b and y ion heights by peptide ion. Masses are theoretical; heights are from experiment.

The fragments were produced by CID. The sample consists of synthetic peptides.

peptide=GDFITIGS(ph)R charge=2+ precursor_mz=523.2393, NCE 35
613.271/999 <y5>
494.729/519 <y8++>
433.208/370 <b4>
399.139/300 <y3>
320.124/260 <b3>
437.215/260 <y7++>
512.223/240 <y4>
647.340/200 <b6>
726.355/160 <y6>
534.256/130 <b5>
342.117/70 <y2>
175.119/40 <y1>
704.361/40 <b7>
363.681/20 <y6++>
871.360/20 <b8>
873.423/20 <y7>

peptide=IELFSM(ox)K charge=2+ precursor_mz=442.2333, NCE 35
641.333/999 <y5>
243.134/529 <b2>
528.249/230 <y4>
770.375/120 <y6>
356.218/80 <b3>
381.180/80 <y3>
321.170/20 <y5++>
503.286/20 <b4>

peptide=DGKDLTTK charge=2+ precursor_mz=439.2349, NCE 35
381.721/999 <y7++>
577.319/240 <y5>
416.178/100 <b4>
462.292/100 <y4>
353.211/70 <y6++>
248.160/40 <y2>
349.208/40 <y3>
630.309/40 <b6>
731.357/40 <b7>
147.113/30 <y1>
301.151/30 <b3>
529.262/30 <b5>
705.414/20 <y6>

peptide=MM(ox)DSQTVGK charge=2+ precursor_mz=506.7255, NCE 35
734.368/999 <y7>
204.134/250 <y2>
619.341/250 <y6>
441.205/194 <y8++>
279.083/166 <b2>
809.317/166 <b7>
881.403/166 <y8>
394.110/139 <b3>
404.250/139 <y4>
202.629/111 <y4++>
303.203/111 <y3>
866.338/111 <b8>
481.142/83 <b4>
609.201/83 <b5>
710.248/83 <b6>
367.688/55 <y7++>
532.309/55 <y5>
266.658/28 <y5++>

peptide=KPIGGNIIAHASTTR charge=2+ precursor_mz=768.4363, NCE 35
704.389/999 <y14++>
743.379/469 <y7>
1197.633/326 <y12>
542.299/285 <y10++>
655.862/265 <y13++>
672.342/265 <y6>
856.464/265 <y8>
535.283/143 <y5>
599.320/143 <y12++>
680.409/122 <b7>
1001.589/122 <b10>
1083.591/122 <y10>
501.298/102 <b10++>
567.325/102 <b6>
864.530/102 <b9>
969.548/102 <y9>
1140.612/102 <y11>
1310.718/102 <y13>
396.261/82 <b4>
1407.770/82 <y14>
464.246/61 <y4>
681.380/61 <b14++>
793.493/61 <b8>
1361.754/61 <b14>
276.167/41 <y2>
340.708/41 <b7++>
377.214/41 <y3>
453.282/41 <b5>
485.277/41 <y9++>
536.817/41 <b11++>
580.333/41 <b12++>
630.857/41 <b13++>
1072.626/41 <b11>
226.155/20 <b2>
339.239/20 <b3>
397.250/20 <b8++>

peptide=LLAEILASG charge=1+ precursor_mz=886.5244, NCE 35
724.460/999 <b7>
811.492/729 <b8>
653.423/300 <b6>
540.339/160 <b5>
427.255/50 <b4>
773.440/50 <y8>
460.277/30 <y5>
660.356/30 <y7>
298.213/10 <b3>

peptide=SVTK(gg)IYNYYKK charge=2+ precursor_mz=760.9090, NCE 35
667.859/999 <y9++>
878.441/609 <y6>
991.525/410 <y7>
715.377/230 <y5>
617.335/200 <y8++>
643.377/150 <b5>
601.334/130 <y4>
1246.610/110 <b9>
438.271/70 <y3>
806.441/70 <b6>
1334.710/70 <y9>
717.393/60 <y10++>
1083.547/60 <b8>
1233.663/60 <y8>
1374.705/60 <b10>
530.293/50 <b4>
275.208/40 <y2>
439.724/40 <y6++>
920.484/30 <b7>
288.155/10 <b3>
687.856/10 <b10++>

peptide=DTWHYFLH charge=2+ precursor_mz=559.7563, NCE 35
451.719/999 <y6++>
963.436/749 <b7>
716.352/659 <y5>
502.243/589 <y7++>
579.293/529 <y4>
540.220/280 <b4>
358.679/260 <y5++>
850.352/210 <b6>
416.229/200 <y3>
425.680/180 <b6++>
269.161/160 <y2>
703.283/150 <b5>
902.431/150 <y6>
482.222/140 <b7++>
403.161/60 <b3>
217.082/50 <b2>
270.614/30 <b4++>
290.150/20 <y4++>

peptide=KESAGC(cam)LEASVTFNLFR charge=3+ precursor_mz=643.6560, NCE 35
797.430/999 <y6>
617.293/579 <b12++>
696.383/539 <y5>
804.390/529 <b15++>
566.769/470 <b11++>
549.314/380 <y4>
322.187/250 <y2>
633.266/160 <b6>
517.235/150 <b10++>
896.499/120 <y7>
399.219/110 <y6++>
747.848/110 <b14++>
875.393/110 <b8>
877.925/100 <b16++>
435.271/80 <y3>
690.827/80 <b13++>
746.350/80 <b7>
983.531/80 <y8>
473.235/70 <b5>
1033.462/70 <b10>
448.753/50 <y7++>
592.309/50 <y10++>
900.933/50 <y16++>
946.430/50 <b9>
1132.530/50 <b11>
416.214/40 <b4>
438.200/40 <b8++>
527.788/40 <y9++>
728.866/40 <y12++>
757.377/40 <y13++>
492.269/30 <y8++>
836.412/30 <y15++>
348.695/20 <y5++>
373.679/20 <b7++>
1054.568/20 <y9>
345.177/10 <b3>

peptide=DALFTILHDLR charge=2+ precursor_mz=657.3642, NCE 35
1026.526/999 <b9>
288.203/989 <y2>
867.505/639 <y7>
540.289/500 <y4>
507.790/390 <y8++>
766.457/340 <y6>
1014.573/320 <y8>
564.332/280 <y9++>
599.851/240 <y10++>
300.155/190 <b3>
403.230/160 <y3>
911.499/130 <b8>
548.271/90 <b5>
447.224/80 <b4>
774.440/80 <b7>
434.256/60 <y7++>
1139.609/60 <b10>
383.732/50 <y6++>
653.373/40 <y5>
570.308/30 <b10++>
187.071/20 <b2>
661.356/20 <b6>
1127.657/20 <y9>
327.190/10 <y5++>
456.253/10 <b8++>

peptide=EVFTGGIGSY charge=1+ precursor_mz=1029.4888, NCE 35
704.361/999 <b7>
801.378/712 <y8>
848.415/674 <b9>
654.309/450 <y7>
761.383/287 <b8>
553.262/262 <y6>
591.277/237 <b6>
496.240/112 <y5>
439.219/50 <y4>
534.256/50 <b5>
326.135/25 <y3>
477.234/25 <b4>